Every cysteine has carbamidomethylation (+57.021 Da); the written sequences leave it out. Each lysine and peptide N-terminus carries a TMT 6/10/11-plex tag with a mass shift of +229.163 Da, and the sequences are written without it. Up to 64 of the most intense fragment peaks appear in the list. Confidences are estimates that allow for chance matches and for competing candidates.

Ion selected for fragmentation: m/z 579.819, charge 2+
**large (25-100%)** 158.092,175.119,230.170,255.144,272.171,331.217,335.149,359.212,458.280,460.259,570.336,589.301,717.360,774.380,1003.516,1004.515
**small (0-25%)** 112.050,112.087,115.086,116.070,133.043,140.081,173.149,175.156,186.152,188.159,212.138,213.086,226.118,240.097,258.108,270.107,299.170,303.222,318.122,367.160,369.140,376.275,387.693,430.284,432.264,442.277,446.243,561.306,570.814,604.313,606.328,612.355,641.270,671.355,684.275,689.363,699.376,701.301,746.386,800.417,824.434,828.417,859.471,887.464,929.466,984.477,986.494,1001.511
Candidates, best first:
1. TEEQGIPR - very strong, 99%
Modifications: only the fixed ones; Chemical formula: C46[13C]4H84N13[15N]O17; Backbone bonds with an ion: 7 of 7; From protein: Apoptotic chromatin condensation inducer in the nucleus (ACIN1, Q9UKV3); Position in protein: 1108-1115; Neutral mass: 1157.623 Da; Residues the ladder does not order: none
Peak assignments:
ion	m/z
b5	774.380
tag ion	230.170
y2-NH3	255.144
y1	175.119
b3	589.301
b1	331.217
y2	272.171
b4	717.360
y1-NH3	158.092
b2	460.259
y5	570.336
a6	859.471
imm R-NH3	112.087
b6	887.464
a3	561.306
y6	699.376
y7	828.417
a4	689.363
a2	432.264
a1	303.222
a5	746.386
y4	442.277
EQ-H2O internal	240.097
QGI internal	299.170
prec-H2O++	570.814
EQ internal	258.108

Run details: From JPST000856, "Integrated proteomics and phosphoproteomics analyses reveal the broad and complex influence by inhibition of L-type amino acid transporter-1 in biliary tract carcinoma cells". Sample species: Homo sapiens. Conditions of this sample: strain: KKU-055; material: biliary tract cancer cells; extract: whole proteome. Enzyme: trypsin. MS used: Q Exactive.